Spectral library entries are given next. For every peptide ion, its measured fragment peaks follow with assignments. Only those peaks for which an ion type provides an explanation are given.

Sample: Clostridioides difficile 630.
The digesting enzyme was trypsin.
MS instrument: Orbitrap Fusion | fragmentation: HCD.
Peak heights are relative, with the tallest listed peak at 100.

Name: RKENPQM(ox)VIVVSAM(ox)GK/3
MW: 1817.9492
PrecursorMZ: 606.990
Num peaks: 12
147.112 32 y1
351.167 33 y3
377.200 30 b6++
450.721 59 b7++
500.255 88 b8++
509.240 57 y5
528.288 71 b4
556.794 32 b9++
643.376 62 y7-CH4SO
707.377 100 y7
820.465 55 y8
999.517 33 b8
P(correct): 99%

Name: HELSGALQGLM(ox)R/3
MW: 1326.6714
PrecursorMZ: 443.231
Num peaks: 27
158.092 5 y1-NH3
175.119 20 y1
201.123 20 int LS
239.114 9 a2
249.098 8 b2-H2O
258.157 13 y2-CH4SO
267.109 42 b2
322.153 12 y2
362.183 17 b3-H2O
371.240 9 y3-CH4SO
380.191 11 b3
428.261 98 y4-CH4SO
435.239 5 y3
449.209 5 b4-H2O
466.240 5 y9-NH3++
492.260 47 y4
506.235 11 b5-H2O
524.245 30 b5
556.320 63 y5-CH4SO
567.289 32 a6
577.273 17 b6-H2O
595.284 100 b6
603.289 15 y5-NH3
620.317 20 y5
669.403 6 y6-CH4SO
680.371 7 a7
708.373 8 b7
P(correct): 99%

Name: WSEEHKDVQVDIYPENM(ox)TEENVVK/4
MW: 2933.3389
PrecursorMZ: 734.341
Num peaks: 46
147.113 28 y1
159.092 49 imm. W
199.107 14 int PE-CO
201.123 12 int DI-CO
227.103 28 int PE
229.118 10 int DI
246.181 27 y2
262.087 12 int NM(ox)
274.117 10 b2
341.146 36 int PEN
343.161 16 int DVQ
373.134 8 int EEN
390.165 8 int YPE
459.293 17 y4
488.182 8 int PENM(ox)
561.747 10 b9-NH3++
570.250 13 b9++
588.339 28 y5
611.276 10 b10-NH3++
619.796 13 b10++
644.296 9 y11-H2O++
644.796 11 y11-NH3++
653.306 16 y11++
668.302 8 b11-H2O++
668.795 24 b11-NH3++
669.293 26 b11-NH3++ M+1
677.308 100 b11++
717.378 48 y6
724.841 9 b12-H2O++
725.339 17 b12-NH3++
797.365 8 b6
800.416 9 y7-H2O
801.399 10 y7-NH3
815.383 24 b13++
818.426 67 y7
965.456 14 y8
1011.452 14 b8
1062.485 9 y9-NH3
1079.504 14 y9
1139.509 13 b9
1238.576 8 b10
1239.574 9 b10 M+1
1241.599 8 y11-CH4SO
1353.609 13 b11
1466.689 12 b12
1629.774 18 b13
P(correct): 99%